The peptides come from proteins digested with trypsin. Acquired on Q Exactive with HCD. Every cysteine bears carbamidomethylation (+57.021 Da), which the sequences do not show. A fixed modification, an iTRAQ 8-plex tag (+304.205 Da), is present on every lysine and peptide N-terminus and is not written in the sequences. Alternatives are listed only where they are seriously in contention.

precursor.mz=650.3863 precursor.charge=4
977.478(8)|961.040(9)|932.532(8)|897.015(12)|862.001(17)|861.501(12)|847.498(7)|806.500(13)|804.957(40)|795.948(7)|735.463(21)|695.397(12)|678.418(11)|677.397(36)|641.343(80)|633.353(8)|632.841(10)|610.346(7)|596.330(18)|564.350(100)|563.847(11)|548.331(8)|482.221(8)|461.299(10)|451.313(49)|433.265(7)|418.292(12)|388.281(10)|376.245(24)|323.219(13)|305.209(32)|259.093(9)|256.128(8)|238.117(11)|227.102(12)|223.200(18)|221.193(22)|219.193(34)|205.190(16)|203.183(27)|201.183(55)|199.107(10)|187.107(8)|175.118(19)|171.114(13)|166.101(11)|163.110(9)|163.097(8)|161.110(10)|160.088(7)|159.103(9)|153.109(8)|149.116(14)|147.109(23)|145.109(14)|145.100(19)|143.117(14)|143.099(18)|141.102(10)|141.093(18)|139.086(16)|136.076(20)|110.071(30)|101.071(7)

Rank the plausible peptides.
AGYVKPEPTGLAAGLNK
Probability: 0.99

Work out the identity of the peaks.
136.076: imm. Y, 238.117: PTG-18 internal, 256.128: PTG internal, 305.209: whole tag, 376.245: b1, 433.265: b2, 451.313: y1, 482.221: PEPTG internal, 548.331: y2-17, 564.350: b5^2, 596.330: b3, 677.397: b7^2, 695.397: b4, 735.463: y4, 795.948: b10-18^2, 804.957: b10^2, 806.500: y5, 861.501: b11^2, 862.001: b11^2 iso1, 897.015: b12^2, 932.532: b13^2, 961.040: b14^2

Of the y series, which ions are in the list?
y1, y4 and y5.

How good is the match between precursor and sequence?
The calculated value is m/z 650.3900, and the resulting error is -5.7 ppm.